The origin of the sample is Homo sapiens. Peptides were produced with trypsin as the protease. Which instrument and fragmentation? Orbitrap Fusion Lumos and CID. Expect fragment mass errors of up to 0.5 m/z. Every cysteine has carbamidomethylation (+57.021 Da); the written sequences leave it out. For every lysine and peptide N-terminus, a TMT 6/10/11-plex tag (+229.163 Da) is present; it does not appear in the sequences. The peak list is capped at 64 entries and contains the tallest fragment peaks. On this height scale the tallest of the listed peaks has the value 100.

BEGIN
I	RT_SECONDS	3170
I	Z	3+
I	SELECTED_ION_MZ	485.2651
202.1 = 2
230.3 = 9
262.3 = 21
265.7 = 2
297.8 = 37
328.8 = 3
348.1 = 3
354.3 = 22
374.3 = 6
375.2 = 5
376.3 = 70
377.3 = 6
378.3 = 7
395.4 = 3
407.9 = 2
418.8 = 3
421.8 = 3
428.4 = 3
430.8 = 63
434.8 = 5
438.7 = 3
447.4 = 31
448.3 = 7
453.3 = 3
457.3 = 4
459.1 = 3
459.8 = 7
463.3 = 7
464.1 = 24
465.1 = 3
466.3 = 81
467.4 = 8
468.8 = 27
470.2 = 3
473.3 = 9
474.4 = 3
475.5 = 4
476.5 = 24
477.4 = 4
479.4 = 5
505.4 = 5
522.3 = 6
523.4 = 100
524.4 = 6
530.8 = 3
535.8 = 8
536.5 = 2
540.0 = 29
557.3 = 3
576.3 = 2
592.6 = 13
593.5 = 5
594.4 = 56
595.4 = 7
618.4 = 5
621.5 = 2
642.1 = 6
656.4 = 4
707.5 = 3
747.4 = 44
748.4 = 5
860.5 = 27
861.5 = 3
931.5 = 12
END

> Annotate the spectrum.
262.3 y2(2+), 297.8 y3(2+), 354.3 y4(2+), 374.3 b4(2+), 376.3 y1, 377.3 y1 13C, 418.8 y5(2+), 430.8 b5(2+), 466.3 b6(2+), 505.4 y2-18, 523.4 y2, 524.4 y2 13C, 540.0 b7(2+) or y7-18(2+), 594.4 y3, 595.4 y3 13C, 618.4 b3, 707.5 y4, 747.4 b4, 748.4 b4 13C, 860.5 b5, 861.5 b5 13C, 931.5 b6

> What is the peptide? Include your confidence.
QEMELAM[Oxidation]K
Certainty: 0.99
Alternative assignments: nothing close

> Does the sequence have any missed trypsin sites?
Count: 0.

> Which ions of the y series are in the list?
y1, y2, y3, y4 and y5.

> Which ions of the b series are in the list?
b3, b4, b5 and b6.